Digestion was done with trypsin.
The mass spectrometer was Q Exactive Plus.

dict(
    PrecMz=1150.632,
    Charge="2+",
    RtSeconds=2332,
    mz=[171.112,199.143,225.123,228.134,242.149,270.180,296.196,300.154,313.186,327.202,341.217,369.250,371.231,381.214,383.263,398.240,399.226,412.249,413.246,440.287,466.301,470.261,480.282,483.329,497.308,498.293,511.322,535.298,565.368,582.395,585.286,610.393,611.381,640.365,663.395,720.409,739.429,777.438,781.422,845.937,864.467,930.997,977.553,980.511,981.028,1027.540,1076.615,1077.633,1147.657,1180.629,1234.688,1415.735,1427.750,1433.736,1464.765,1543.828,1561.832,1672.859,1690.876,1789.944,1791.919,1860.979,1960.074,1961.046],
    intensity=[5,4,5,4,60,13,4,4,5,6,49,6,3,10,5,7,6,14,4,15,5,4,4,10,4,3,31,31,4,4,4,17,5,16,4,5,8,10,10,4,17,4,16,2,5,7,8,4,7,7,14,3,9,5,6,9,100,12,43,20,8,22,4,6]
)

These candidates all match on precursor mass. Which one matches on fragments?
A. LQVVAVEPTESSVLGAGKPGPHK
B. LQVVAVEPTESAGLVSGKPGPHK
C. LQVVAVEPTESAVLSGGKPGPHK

C.

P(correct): 99%
Ions assigned: int. VA at 171.112 | int. VV at 199.143 | b_2-NH3 at 225.123 | int. QV at 228.134 | b_2 at 242.149 | int. VVA at 270.180 | int. AVE at 300.154 | int. QVV at 327.202 | b_3 at 341.217 | int. VVAV at 369.250 | int. SAVL at 371.231 | int. QVVA at 398.240 | int. VAVE at 399.226 | b_4 at 440.287 | a_5 at 483.329 | b_5 at 511.322 | y_5 at 535.298 | a_6 at 582.395 | int. PTESAV at 585.286 | b_6 at 610.393 | y_6 at 663.395 | y_7 at 720.409 | b_7 at 739.429 | y_8 at 777.438 | y_16++ at 781.422 | y_17++ at 845.937 | y_9 at 864.467 | y_19++ at 930.997 | y_10 at 977.553 | y_20++ at 980.511 | y_11 at 1076.615 | y_12 at 1147.657 | y_13 at 1234.688 | y_15 at 1464.765 | y_16-H2O at 1543.828 | y_16 at 1561.832 | y_17-H2O at 1672.859 | y_17 at 1690.876 | y_18 at 1789.944 | y_19 at 1860.979 | y_20 at 1960.074